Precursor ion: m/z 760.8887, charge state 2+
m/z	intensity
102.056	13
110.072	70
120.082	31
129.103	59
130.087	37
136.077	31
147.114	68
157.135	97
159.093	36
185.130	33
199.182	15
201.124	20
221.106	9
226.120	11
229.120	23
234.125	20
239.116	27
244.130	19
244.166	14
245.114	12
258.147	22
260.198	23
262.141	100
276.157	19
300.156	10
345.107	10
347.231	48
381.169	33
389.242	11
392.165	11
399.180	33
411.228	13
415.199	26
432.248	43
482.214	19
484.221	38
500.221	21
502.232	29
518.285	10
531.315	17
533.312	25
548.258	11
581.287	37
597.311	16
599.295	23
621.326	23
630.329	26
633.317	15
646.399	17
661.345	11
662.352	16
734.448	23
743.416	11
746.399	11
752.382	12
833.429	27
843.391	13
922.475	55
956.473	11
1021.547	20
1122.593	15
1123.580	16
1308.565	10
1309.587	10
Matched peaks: 147.114: y1 | 262.141: y2 | 432.248: y4 | 531.315: y5 | 662.352: y6 | 922.475: y8 | 1021.547: y9 | 1122.593: y10 | 630.329: y11++ | 399.180: b3 | 599.295: b5 | 129.103: y1-H2O | 130.087: y1-NH3 | 244.130: y2-H2O | 245.114: y2-NH3 | 621.326: y11-H2O++ | 381.169: b3-H2O | 482.214: b4-H2O | 581.287: b5-H2O | 234.125: a2 | 201.124: int. TV | 221.106: int. HT-H2O | 229.120: int. IN[+0.9840] | 239.116: int. HT | 392.165: int. PYM | 548.258: int. PYMVG | 661.345: int. PYMVGI | 110.072: imm H | 120.082: imm F | 136.077: imm Y
Proposed sequence: NFHTVPYMVGIN[+0.9840]K, secure
Mods: deamidation on N12
Chemical formula: C70H105N17O19S
Mass error: +8.9 ppm
Explained intensity: 56%
Organism: Homo sapiens
Residues the ladder does not order: N1-F2, P6-Y7, G10-I11

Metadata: The sample under study is from Homo sapiens. Sample details: method: Q Exactive, LC-MS/MS. Proteins were subjected to digestion with trypsin. Fragmentation by HCD.